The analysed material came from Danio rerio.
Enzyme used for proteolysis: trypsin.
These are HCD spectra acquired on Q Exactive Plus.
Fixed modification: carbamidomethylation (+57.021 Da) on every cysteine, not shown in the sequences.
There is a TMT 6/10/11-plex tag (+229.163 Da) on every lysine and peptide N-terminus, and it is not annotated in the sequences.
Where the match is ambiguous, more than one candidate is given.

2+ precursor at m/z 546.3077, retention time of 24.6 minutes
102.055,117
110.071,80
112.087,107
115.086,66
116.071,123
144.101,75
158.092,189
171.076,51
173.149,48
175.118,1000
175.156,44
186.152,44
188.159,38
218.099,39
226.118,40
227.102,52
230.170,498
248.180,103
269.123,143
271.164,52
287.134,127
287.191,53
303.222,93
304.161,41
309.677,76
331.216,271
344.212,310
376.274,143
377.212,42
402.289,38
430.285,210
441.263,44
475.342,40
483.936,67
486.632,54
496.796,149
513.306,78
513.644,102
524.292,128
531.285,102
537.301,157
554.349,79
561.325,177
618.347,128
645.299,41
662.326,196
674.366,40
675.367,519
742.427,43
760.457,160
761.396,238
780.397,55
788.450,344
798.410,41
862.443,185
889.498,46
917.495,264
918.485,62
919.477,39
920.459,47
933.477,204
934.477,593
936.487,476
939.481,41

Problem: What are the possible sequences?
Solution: TVMGGLER
Confidence: confident
Next best: none in contention

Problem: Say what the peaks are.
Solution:
- 175.118: y1
- 675.367: b5
- 230.170: cleaved tag
- 788.450: b6
- 331.216: b1
- 917.495: b7
- 761.396: y7
- 430.285: b2
- 662.326: y6
- 158.092: y1-NH3
- 561.325: b3
- 760.457: a6
- 537.301: p-H2O++
- 618.347: b4
- 287.134: y2-NH3
- 102.055: immonium E
- 112.087: immonium R-NH3
- 531.285: y5
- 303.222: a1
- 889.498: a7
- 645.299: y6-NH3
- 304.161: y2
- 402.289: a2

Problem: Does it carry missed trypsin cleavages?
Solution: None were missed.